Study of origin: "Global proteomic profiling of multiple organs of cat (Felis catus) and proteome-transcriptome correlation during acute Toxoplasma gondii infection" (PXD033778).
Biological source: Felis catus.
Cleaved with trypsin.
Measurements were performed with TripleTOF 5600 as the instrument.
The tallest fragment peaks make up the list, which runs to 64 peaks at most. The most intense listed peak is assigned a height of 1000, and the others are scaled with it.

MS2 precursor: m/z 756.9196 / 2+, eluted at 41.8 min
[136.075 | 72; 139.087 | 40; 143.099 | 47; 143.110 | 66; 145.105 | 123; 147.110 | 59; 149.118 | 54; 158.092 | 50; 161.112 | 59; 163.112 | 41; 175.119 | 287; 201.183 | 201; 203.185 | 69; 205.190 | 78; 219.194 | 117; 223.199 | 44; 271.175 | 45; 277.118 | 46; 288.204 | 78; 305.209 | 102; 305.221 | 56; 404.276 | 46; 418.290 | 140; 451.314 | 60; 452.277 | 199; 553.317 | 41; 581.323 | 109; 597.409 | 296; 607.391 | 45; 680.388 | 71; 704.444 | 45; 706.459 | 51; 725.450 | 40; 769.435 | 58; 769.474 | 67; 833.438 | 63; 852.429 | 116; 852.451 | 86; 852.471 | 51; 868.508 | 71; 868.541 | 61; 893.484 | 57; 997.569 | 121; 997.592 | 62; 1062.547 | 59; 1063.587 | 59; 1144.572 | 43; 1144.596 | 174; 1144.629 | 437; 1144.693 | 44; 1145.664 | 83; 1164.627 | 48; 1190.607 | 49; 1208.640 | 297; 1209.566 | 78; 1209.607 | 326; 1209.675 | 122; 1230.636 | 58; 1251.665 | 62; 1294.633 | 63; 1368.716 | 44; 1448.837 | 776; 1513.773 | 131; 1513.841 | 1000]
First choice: (itraq8)-FEVGDIM(ox)LIR (90%)
Modified residues: an iTRAQ 8-plex tag on the N-terminus and oxidation on M7; Theoretical neutral mass: 1511.8325 Da; Matched intensity: 18%; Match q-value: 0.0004; Source protein: Purine nucleoside phosphorylase (PNP, A0ABI7XWD4); Residues: 138-147; Precursor neutral mass: 1511.825 Da; Residues the ladder does not order: G4-D5, I6-L8
Assignments:
mz,ion
175.119,y1 +R
288.204,y2 +I
452.277,b1 +(itraq8)-F
581.323,b2 +E
680.388,b3 +V
852.451,b5 +GD
158.092,y1-NH3
271.175,y2-NH3
597.409,y5-CH4SO
997.569,y9-CH4SO